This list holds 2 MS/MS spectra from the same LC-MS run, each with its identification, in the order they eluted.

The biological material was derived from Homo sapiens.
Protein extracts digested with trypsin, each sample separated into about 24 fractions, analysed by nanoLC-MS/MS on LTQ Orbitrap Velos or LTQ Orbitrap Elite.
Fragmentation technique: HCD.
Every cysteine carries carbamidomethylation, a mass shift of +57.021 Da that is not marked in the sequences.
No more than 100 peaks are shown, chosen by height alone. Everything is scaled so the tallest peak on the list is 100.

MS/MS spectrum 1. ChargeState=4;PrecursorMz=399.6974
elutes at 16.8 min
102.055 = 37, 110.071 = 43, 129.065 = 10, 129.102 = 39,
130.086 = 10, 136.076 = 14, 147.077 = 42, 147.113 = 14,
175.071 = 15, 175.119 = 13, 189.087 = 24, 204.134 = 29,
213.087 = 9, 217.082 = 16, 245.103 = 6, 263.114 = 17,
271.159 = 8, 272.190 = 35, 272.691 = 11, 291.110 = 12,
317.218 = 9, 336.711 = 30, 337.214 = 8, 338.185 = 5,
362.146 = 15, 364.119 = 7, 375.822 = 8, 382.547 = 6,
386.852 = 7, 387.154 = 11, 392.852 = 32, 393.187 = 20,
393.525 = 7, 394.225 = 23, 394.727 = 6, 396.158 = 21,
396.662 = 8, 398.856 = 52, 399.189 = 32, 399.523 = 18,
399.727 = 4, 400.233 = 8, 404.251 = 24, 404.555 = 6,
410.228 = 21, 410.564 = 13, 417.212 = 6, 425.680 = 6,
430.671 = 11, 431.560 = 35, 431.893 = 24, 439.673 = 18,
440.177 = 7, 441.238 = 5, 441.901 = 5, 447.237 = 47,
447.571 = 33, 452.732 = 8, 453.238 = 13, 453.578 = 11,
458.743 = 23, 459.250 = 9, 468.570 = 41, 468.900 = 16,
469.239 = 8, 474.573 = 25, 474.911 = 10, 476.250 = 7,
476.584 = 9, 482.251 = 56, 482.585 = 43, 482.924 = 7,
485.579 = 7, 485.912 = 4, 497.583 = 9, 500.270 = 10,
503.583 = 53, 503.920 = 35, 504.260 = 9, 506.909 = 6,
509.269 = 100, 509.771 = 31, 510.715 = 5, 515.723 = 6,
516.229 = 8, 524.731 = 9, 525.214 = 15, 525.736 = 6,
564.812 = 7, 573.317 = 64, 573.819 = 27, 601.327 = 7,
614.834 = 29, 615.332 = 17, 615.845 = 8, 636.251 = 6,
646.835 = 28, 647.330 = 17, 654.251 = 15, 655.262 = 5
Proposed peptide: SSEM(ox)KTEDELRVR (very high, 99%)
Formula: C63H110N20O26S
Calculated monoisotopic mass: 1594.7621 Da
Error: -1.0 ppm
Explained intensity: 41%
From protein: Methylglutaconyl-CoA hydratase, mitochondrial (AUH, Q13825)
Residues: 68-80
Residues whose order the peaks leave open: L10-V12
Annotated peaks: 175.119 = y1; 272.190 = y4(2+); 336.711 = y5(2+); 394.225 = y6(2+); 458.743 = y7(2+); 509.269 = y8(2+); 573.317 = y9(2+); 382.547 = y9(3+); 646.835 = y10(2+); 431.560 = y10(3+); 474.573 = y11(3+); 503.583 = y12(3+); 175.071 = b2; 500.270 = y8-18(2+); 614.834 = y10-64(2+); 387.154 = b4-64; 147.077 = a2; 364.119 = SEM(ox) internal; 102.055 = imm. E; 272.691 = y4(2+) 13C; 337.214 = y5(2+) 13C; 394.727 = y6(2+) 13C; 431.893 = y10(3+) 13C; 474.911 = y11(3+) 13C; 503.920 = y12(3+) 13C; 509.771 = y8(2+) 13C; 573.819 = y9(2+) 13C; 615.332 = y10-64(2+) 13C

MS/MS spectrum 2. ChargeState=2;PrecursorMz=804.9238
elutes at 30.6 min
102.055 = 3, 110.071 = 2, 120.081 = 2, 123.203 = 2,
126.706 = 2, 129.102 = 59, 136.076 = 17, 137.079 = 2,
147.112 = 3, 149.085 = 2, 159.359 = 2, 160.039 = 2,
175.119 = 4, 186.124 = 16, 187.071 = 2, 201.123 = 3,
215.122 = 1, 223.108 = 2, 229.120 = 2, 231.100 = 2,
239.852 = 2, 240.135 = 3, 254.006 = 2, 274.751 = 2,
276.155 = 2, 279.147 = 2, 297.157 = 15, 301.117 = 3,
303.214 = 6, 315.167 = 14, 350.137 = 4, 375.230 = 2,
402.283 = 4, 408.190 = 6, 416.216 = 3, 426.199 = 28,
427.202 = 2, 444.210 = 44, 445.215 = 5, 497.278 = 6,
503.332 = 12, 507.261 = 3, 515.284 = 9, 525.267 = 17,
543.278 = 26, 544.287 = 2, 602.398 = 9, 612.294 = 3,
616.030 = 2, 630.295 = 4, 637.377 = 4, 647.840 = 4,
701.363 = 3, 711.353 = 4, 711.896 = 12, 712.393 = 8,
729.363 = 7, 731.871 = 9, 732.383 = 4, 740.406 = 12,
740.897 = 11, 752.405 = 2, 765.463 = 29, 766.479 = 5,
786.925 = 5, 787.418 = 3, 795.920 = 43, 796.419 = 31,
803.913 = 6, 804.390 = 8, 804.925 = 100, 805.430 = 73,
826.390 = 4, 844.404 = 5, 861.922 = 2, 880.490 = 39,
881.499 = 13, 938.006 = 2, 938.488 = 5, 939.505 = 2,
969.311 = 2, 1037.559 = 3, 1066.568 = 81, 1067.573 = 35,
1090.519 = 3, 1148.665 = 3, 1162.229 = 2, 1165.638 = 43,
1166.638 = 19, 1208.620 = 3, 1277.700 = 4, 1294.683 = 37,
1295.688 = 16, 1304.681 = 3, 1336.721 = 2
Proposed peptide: EGKEVWDYVTVRK (very high, 99%)
Formula: C73H113N19O22
Calculated monoisotopic mass: 1607.8308 Da
Error: +1.4 ppm
Explained intensity: 85%
From protein: Retinoid-inducible serine carboxypeptidase (SCPEP1, Q9HB40)
Residues: 35-47
Residues whose order the peaks leave open: none
Annotated peaks: 147.112 = y1; 303.214 = y2; 402.283 = y3; 503.332 = y4; 602.398 = y5; 765.463 = y6; 880.490 = y7; 1066.568 = y8; 1165.638 = y9; 1294.683 = y10; 647.840 = y10(2+); 711.896 = y11(2+); 740.406 = y12(2+); 187.071 = b2; 315.167 = b3; 444.210 = b4; 543.278 = b5; 729.363 = b6; 731.871 = b12(2+); 129.102 = y1-18; 297.157 = b3-18; 426.199 = b4-18; 525.267 = b5-18; 711.353 = b6-18; 102.055 = a1; 416.216 = a4; 515.284 = a5; 701.363 = a6; 795.920 = p-18(2+); 804.925 = p(2+); 186.124 = GK internal; 201.123 = VT internal; 229.120 = EV internal; 136.076 = imm. Y; 137.079 = imm. Y 13C; 427.202 = b4-18 13C; 445.215 = b4 13C; 712.393 = y11(2+) 13C; 796.419 = p-18(2+) 13C; 805.430 = p(2+) 13C; 881.499 = y7 13C; 1067.573 = y8 13C; 1166.638 = y9 13C; 1295.688 = y10 13C